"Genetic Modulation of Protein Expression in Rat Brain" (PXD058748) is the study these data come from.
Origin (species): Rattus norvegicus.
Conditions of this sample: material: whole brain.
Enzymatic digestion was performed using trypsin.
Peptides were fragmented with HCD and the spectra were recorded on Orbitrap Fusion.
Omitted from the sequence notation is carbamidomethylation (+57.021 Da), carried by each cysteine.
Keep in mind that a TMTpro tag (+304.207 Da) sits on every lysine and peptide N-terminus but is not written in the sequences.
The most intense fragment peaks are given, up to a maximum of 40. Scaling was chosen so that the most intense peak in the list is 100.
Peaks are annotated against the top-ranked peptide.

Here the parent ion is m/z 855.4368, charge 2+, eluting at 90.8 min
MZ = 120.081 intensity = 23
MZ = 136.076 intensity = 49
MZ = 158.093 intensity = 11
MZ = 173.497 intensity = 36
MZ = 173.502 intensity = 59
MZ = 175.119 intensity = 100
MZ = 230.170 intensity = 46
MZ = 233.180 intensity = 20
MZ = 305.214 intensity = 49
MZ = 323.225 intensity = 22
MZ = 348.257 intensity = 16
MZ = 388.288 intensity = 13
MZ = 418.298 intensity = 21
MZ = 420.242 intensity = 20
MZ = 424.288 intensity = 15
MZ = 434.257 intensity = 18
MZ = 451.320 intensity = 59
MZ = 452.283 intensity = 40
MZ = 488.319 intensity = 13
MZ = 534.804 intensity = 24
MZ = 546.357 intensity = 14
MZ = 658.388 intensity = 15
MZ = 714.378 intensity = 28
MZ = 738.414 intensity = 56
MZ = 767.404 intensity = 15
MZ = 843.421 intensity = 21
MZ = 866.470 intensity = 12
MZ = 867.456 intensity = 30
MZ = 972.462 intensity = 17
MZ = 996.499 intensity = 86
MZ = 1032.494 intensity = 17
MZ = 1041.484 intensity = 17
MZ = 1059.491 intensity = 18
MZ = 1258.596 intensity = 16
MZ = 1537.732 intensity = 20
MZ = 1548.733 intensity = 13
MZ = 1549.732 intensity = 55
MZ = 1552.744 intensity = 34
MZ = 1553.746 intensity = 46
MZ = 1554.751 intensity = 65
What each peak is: 175.119 -> y(1), 488.319 -> y(4), 738.414 -> y(6), 867.456 -> y(7), 996.499 -> y(8), 1258.596 -> y(10), 452.283 -> b(1), 714.378 -> b(3), 843.421 -> b(4), 972.462 -> b(5), 1059.491 -> b(6), 158.093 -> y(1)-NH3, 1041.484 -> b(6)-H2O, 424.288 -> a(1), 120.081 -> immonium F, 136.076 -> immonium Y, 305.214 -> whole tag
Proposed peptide: FFDEESYSLLR
Chance of being right: 99%
Monoisotopic mass: 1708.8633 Da
Precursor error: -2.5 ppm
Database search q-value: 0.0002
Source protein: Translocon-associated protein subunit delta (Ssr4, Q07984)
Taxon: Rattus norvegicus
Order taken from the database: F2-D3, S8-L10